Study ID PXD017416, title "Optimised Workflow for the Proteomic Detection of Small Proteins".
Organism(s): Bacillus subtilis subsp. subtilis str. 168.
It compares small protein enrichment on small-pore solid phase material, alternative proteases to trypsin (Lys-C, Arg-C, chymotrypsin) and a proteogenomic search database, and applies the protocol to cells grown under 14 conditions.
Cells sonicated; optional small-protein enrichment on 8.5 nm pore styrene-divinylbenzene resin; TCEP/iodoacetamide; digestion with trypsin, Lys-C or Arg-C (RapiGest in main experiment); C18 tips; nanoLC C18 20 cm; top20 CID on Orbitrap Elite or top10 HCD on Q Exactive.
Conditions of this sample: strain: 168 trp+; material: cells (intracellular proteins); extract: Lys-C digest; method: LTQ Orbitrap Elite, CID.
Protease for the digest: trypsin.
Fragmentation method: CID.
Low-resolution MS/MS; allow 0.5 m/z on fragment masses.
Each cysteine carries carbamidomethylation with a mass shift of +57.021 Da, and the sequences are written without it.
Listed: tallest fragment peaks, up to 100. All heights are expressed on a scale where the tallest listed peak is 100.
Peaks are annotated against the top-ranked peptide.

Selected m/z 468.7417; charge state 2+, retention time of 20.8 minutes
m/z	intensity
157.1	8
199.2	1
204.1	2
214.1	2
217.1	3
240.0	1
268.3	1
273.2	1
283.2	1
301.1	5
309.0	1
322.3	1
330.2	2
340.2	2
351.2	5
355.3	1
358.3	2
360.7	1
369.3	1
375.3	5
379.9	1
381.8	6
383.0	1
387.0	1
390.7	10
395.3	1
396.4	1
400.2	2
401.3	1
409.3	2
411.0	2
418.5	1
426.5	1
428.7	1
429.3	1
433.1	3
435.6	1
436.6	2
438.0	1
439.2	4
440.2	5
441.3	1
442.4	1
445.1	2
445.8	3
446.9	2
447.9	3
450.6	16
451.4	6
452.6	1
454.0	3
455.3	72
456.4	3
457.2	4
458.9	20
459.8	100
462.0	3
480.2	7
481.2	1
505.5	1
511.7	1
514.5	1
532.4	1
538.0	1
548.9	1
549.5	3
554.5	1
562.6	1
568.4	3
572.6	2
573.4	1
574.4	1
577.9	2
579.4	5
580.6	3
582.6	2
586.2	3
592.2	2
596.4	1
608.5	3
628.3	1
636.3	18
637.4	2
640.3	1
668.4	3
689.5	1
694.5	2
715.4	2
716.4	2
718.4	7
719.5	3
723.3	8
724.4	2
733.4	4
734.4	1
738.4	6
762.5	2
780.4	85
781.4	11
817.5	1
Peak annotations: 351.2: y3 +FGK | 480.2: y4 +E | 579.4: y5 +V | 636.3: y6 +G | 723.3: y7 +S | 780.4: y8 +G | 390.7: y8^2+ | 157.1: b2 +GV | 214.1: b3 +G | 301.1: b4 +S | 457.2: b6 +GV | 586.2: b7 +E | 733.4: b8 +F | 439.2: b6-18 | 459.8: parent-18^2+ | 481.2: y4 isotope | 637.4: y6 isotope | 724.4: y7 isotope | 734.4: b8 isotope | 781.4: y8 isotope
Putative peptide: GVGSGVEFGK
Probability: 99%
Modifications: none | Calculated mass: 935.4712 Da | Bond coverage: 7 of 9 | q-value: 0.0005 | From protein: ATP-dependent 6-phosphofructokinase (pfkA, O34529) | Residues: 223-232 | Taxon: Bacillus subtilis | Precursor neutral mass: 935.469 Da | Cleavage: one end was not made by the enzyme | Residues whose order the peaks leave open: G1-V2, G9-K10